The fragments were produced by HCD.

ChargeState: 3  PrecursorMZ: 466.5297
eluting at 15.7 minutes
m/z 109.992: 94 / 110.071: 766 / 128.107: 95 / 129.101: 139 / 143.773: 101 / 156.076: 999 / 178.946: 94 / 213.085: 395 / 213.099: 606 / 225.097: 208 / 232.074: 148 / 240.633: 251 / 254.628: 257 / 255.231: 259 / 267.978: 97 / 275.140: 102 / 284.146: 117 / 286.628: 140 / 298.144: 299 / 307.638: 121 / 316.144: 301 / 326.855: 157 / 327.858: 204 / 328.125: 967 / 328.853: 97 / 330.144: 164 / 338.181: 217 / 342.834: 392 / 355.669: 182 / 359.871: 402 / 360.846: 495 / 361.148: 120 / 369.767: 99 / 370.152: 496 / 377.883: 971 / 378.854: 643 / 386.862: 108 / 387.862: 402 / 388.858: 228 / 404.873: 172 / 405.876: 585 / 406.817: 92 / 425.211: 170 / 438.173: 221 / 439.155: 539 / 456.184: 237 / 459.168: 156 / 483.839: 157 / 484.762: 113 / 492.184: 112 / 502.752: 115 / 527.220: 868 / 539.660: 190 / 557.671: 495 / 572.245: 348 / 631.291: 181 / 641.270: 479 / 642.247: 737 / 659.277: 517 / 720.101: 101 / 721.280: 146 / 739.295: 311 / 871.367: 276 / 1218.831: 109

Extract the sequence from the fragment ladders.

A neutral mass of 1396.567 Da follows from the precursor at m/z 466.5297 with charge 3+.

y series (read from the C-terminus; start 19.018, water plus a proton):
y1 156.076: +137.058 = H
y2 213.099: +57.023 = G
y3 328.125: +115.026 = D
y4 456.184: +128.059 = Q
y5 527.220: +71.036 = A
y6 642.247: +115.027 = D
y7 739.295: +97.048 = P
The whole peptide (MH+) lies 658.28 above the last y ion, matching an unassigned stretch

b ladder from the N-terminus, baseline proton = 1.007:
b(n) 338.181: +337.174 = an unassigned stretch
b(n) 425.211: +87.030 = S
b(n) 572.245: +147.034 = M(+15.99)
b(n) 659.277: +87.032 = S
b(n) 871.367: +212.090 = a gap consistent with D + P

Reading, N- to C-terminus: (337.174 Da)SM[Oxidation]SPDAQDGH (unresolved stretches are given as masses).

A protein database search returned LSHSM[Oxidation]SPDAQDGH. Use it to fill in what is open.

337.174: LSH, 337.175 by calculation
The whole peptide comes to 1396.568 Da, against 1396.567 measured.

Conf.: very strong, 99%
Marked peaks: y1 at 156.076, y3 at 328.125, y5 at 527.220, immonium H at 110.071, y6 at 642.247, y2 at 213.099, y4-NH3 at 439.155, b6 at 659.277, y7^2+ at 370.152, b6-H2O at 641.270, internal PD at 213.085, b5 at 572.245, y7 at 739.295, b8 at 871.367, y4 at 456.184, y4-H2O at 438.173, b3 at 338.181, internal SH at 225.097, b4 at 425.211, b6^2+ at 330.144, internal SHSM[Oxidation] at 459.168, y7-H2O at 721.280, b5^2+ at 286.628, y7-H2O^2+ at 361.148